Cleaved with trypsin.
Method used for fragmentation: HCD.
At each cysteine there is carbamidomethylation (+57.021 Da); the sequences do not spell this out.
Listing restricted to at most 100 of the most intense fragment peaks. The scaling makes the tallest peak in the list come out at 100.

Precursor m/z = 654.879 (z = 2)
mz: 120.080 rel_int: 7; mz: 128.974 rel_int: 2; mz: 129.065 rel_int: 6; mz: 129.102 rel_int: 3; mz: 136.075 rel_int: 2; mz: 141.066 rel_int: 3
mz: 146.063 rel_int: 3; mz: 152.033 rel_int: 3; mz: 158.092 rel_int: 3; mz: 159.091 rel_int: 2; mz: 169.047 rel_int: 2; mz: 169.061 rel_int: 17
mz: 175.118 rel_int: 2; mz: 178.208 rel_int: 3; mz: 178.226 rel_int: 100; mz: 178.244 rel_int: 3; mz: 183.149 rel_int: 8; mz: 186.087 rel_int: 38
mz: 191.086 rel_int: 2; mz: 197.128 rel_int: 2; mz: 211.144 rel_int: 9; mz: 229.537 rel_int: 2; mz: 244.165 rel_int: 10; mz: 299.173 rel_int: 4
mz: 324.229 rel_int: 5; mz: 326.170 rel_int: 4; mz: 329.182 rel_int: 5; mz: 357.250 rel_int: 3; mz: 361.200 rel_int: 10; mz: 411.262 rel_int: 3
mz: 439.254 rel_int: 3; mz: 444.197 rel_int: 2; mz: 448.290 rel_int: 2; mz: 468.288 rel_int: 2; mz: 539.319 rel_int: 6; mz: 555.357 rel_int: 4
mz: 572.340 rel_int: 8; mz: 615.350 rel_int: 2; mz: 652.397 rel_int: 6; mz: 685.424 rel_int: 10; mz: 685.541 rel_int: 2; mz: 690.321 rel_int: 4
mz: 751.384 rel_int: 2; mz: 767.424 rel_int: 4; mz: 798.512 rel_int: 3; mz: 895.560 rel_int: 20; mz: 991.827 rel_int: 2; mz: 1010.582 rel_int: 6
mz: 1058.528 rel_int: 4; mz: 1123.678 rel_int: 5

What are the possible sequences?
GQLDPIISQLPK
Match probability: 0.99
Next best: none

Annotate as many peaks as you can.
129.102 → y(1)-H2O
158.092 → a(2)
169.061 → b(2)-NH3
186.087 → b(2)
244.165 → y(2)
299.173 → b(3)
324.229 → internal PII
326.170 → internal LDP
329.182 → internal ISQ
357.250 → y(3)
411.262 → internal PIIS
439.254 → internal LDPI
448.290 → y(8)(2+)
468.288 → y(4)-NH3
539.319 → internal PIISQ
572.340 → y(5)
685.424 → y(6)
798.512 → y(7)
895.560 → y(8)
1010.582 → y(9)
1123.678 → y(10)